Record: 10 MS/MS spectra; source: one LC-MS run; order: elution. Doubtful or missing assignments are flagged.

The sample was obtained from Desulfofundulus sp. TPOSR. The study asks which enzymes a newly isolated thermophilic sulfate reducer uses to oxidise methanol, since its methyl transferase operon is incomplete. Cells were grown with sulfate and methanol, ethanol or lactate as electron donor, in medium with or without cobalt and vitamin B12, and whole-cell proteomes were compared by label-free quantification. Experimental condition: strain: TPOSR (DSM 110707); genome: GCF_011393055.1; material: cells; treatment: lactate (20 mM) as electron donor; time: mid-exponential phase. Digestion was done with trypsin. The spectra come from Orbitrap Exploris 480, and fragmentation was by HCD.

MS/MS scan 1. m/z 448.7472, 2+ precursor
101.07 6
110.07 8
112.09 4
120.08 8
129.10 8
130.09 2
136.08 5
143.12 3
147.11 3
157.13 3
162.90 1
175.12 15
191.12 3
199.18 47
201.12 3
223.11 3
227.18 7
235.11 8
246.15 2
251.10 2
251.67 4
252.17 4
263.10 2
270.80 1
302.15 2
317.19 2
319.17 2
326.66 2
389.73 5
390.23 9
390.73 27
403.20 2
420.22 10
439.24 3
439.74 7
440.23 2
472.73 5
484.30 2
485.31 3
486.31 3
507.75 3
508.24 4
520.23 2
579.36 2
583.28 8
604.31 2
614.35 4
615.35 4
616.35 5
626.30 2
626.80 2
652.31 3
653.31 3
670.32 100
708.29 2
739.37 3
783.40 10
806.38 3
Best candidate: LISYTGSR
Match confidence: 99%
Explained peaks:
- 175.12: y1
- 319.17: y3
- 420.22: y4
- 583.28: y5
- 670.32: y6
- 783.40: y7
- 227.18: b2
- 302.15: y3-NH3
- 403.20: y4-NH3
- 652.31: y6-H2O
- 326.66: y6-H2O++
- 199.18: a2
- 439.74: prec-H2O++
- 440.23: prec-NH3++
- 201.12: int IS
- 223.11: int SY-CO
- 251.10: int SY
- 112.09: immonium R-NH3
- 136.08: immonium Y

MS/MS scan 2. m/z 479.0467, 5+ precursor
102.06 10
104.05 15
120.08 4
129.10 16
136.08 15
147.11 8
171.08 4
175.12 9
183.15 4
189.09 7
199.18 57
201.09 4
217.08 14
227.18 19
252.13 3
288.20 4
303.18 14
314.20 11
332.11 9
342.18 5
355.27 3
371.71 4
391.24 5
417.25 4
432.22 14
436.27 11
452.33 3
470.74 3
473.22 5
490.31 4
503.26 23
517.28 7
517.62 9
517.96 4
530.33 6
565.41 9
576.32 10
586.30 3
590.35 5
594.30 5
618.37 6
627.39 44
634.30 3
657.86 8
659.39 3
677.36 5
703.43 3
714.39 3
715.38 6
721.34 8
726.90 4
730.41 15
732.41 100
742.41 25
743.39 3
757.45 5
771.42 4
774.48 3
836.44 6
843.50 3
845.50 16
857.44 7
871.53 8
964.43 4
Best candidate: KYPHKPIMGVYLGGESMAEGAR
Match confidence: 90%
Explained peaks:
- 175.12: y1
- 303.18: y3
- 432.22: y4
- 503.26: y5
- 252.13: y5++
- 634.30: y6
- 721.34: y7
- 964.43: y10
- 576.32: b10++
- 657.86: b11++
- 714.39: b12++
- 771.42: b14++
- 102.06: immonium E
- 104.05: immonium M
- 136.08: immonium Y
Likely co-fragmented peptide: TDDPLEIR, charge 2, m/z 479.75; its peaks: b2 217.08, y2 288.20, b3 332.11, y3 417.25, y4 530.33, y5 627.39, y6 742.41, y7 857.44

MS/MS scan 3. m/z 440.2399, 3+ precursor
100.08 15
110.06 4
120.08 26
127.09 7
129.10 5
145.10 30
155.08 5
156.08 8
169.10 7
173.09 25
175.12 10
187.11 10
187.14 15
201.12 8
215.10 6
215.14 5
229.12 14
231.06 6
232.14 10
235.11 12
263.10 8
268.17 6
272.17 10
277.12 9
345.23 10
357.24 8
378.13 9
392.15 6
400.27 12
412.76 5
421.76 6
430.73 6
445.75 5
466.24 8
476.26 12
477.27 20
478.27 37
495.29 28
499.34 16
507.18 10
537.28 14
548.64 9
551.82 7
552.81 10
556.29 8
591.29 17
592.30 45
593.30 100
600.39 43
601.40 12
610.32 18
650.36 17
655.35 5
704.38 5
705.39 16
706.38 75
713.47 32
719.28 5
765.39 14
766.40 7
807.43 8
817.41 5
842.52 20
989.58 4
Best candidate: VDDFELTVKPR
Match confidence: 99%
Explained peaks:
- 175.12: y1
- 272.17: y2
- 400.27: y3
- 499.34: y4
- 600.39: y5
- 713.47: y6
- 357.24: y6++
- 842.52: y7
- 421.76: y7++
- 989.58: y8
- 495.29: y8++
- 552.81: y9++
- 610.32: y10++
- 215.10: b2
- 412.76: y7-H2O++
- 187.11: a2
- 378.13: int DDF
- 392.15: int DFE
- 507.18: int DDFE
- 120.08: immonium F
Likely co-fragmented peptide: ATIDMLGR, charge 2, m/z 438.74; its peaks: b2 173.09, y2 232.14, y3 345.23, y4 476.26, y5 591.29, y6 704.38

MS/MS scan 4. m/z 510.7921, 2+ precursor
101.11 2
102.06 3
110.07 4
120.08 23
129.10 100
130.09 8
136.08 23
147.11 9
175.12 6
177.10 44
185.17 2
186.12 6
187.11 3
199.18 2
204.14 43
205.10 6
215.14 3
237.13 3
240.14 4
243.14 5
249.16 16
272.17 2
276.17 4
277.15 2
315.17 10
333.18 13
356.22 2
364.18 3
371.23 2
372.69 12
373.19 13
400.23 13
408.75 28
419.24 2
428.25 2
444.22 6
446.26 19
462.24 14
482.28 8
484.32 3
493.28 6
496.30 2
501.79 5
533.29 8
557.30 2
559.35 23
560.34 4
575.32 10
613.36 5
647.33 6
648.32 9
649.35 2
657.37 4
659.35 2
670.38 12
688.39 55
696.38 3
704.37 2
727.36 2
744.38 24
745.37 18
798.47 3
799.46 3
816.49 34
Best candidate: GFKEILEGK
Match confidence: 99%
Explained peaks:
- 147.11: y1
- 204.14: y2
- 333.18: y3
- 446.26: y4
- 559.35: y5
- 816.49: y7
- 408.75: y7++
- 482.28: y8++
- 205.10: b2
- 462.24: b4
- 575.32: b5
- 129.10: y1-H2O
- 130.09: y1-NH3
- 186.12: y2-H2O
- 187.11: y2-NH3
- 315.17: y3-H2O
- 428.25: y4-H2O
- 798.47: y7-H2O
- 799.46: y7-NH3
- 400.23: y7-NH3++
- 444.22: b4-H2O
- 177.10: a2
- 501.79: prec-H2O++
- 215.14: int EI-CO
- 243.14: int EI
- 276.17: int FK
- 356.22: int EIL
- 371.23: int KEI
- 484.32: int KEIL
- 101.11: immonium K
- 102.06: immonium E
- 120.08: immonium F

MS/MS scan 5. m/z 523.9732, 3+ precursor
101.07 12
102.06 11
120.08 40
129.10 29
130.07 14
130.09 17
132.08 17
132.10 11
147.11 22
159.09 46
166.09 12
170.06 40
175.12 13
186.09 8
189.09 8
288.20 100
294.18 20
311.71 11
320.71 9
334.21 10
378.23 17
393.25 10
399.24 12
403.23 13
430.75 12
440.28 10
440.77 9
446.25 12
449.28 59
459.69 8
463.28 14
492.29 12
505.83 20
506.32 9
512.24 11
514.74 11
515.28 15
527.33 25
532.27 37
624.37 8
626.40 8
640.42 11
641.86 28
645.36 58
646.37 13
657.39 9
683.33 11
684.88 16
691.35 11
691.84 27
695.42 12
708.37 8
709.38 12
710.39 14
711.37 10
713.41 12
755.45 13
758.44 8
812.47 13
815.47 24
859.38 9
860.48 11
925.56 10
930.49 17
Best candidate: RLEKLDGLIEDIR
Match confidence: 99%
Explained peaks:
- 175.12: y1
- 288.20: y2
- 403.23: y3
- 532.27: y4
- 645.36: y5
- 758.44: y6
- 815.47: y7
- 930.49: y8
- 399.24: b3
- 527.33: b4
- 640.42: b5
- 320.71: b5++
- 755.45: b6
- 378.23: b6++
- 812.47: b7
- 925.56: b8
- 463.28: b8++
- 641.86: b11++
- 311.71: b5-H2O++
- 102.06: immonium E

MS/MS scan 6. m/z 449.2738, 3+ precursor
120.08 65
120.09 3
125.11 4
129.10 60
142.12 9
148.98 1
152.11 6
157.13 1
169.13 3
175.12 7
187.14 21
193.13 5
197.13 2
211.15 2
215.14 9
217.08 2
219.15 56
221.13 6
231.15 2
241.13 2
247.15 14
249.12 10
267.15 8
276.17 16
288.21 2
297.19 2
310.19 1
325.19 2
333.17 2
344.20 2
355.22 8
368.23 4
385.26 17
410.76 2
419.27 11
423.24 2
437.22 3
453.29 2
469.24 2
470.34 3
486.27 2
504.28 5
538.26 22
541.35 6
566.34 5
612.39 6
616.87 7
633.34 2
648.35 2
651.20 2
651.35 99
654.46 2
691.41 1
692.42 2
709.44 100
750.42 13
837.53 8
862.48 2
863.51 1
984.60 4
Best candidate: LTFFKPAGVPLR
Match confidence: 99%
Explained peaks:
- 175.12: y1
- 288.21: y2
- 385.26: y3
- 193.13: y3++
- 541.35: y5
- 612.39: y6
- 709.44: y7
- 355.22: y7++
- 837.53: y8
- 419.27: y8++
- 984.60: y9
- 566.34: y10++
- 616.87: y11++
- 215.14: b2
- 862.48: b8
- 368.23: y3-NH3
- 692.42: y7-NH3
- 410.76: y8-NH3++
- 197.13: b2-H2O
- 344.20: b3-H2O
- 187.14: a2
- 211.15: int PL
- 221.13: int TF-CO
- 249.12: int TF
- 276.17: int FK
- 297.19: int KPA
- 325.19: int PAGV
- 423.24: int FFK
- 120.08: immonium F

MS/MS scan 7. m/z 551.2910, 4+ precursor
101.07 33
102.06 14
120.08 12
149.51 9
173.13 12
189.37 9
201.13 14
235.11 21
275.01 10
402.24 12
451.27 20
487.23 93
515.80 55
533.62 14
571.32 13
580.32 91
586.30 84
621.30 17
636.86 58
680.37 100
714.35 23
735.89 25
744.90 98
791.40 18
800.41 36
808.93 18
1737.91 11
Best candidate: NRSEVQESLEEVLNRFPR
Match confidence: 90%
Explained peaks:
- 451.27: y7++
- 515.80: y8++
- 580.32: y9++
- 636.86: y10++
- 680.37: y11++
- 744.90: y12++
- 808.93: y13++
- 487.23: b4
- 586.30: b5
- 714.35: b6
- 571.32: y9-H2O++
- 735.89: y12-H2O++
- 800.41: y13-NH3++
- 235.11: b4-H2O++
- 173.13: int SL-CO
- 201.13: int SL
- 101.07: immonium Q
- 102.06: immonium E
- 120.08: immonium F

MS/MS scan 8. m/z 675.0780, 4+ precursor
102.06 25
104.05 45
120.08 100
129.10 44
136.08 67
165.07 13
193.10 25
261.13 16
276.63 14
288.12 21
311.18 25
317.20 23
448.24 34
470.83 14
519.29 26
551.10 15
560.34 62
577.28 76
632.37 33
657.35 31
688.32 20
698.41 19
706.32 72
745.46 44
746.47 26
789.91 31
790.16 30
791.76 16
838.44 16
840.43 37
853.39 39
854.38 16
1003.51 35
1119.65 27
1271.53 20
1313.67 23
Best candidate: LSHLGFGQYPNVITGEMFEEMAAR
Match confidence: 90%
Explained peaks:
- 317.20: y3
- 448.24: y4
- 577.28: y5
- 706.32: y6
- 853.39: y7
- 1271.53: y11
- 840.43: b8
- 1003.51: b9
- 1313.67: b12
- 688.32: y6-H2O
- 261.13: int YP
- 288.12: int TGE
- 102.06: immonium E
- 104.05: immonium M
- 120.08: immonium F
- 136.08: immonium Y

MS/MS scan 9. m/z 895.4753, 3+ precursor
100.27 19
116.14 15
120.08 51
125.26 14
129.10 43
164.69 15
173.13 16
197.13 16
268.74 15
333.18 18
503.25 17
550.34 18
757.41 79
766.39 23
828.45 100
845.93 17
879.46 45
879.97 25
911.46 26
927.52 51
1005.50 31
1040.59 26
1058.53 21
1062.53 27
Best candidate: WPTIIGDGAFIGSNTNLVAPVEVGEK
Match confidence: 90%
Explained peaks:
- 333.18: y3
- 757.41: y7
- 828.45: y8
- 927.52: y9
- 1040.59: y10
- 911.46: b9
- 1058.53: b10
- 129.10: y1-H2O
- 197.13: int PV
- 120.08: immonium F

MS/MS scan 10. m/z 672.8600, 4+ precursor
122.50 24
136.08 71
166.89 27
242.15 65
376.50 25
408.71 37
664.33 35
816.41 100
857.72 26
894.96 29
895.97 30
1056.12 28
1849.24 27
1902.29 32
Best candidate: GALIPLLQEAQEIYGYLPGEVMQR
Match confidence: 60%
Explained peaks:
- 816.41: y7
- 408.71: y7++
- 242.15: b3
- 136.08: immonium Y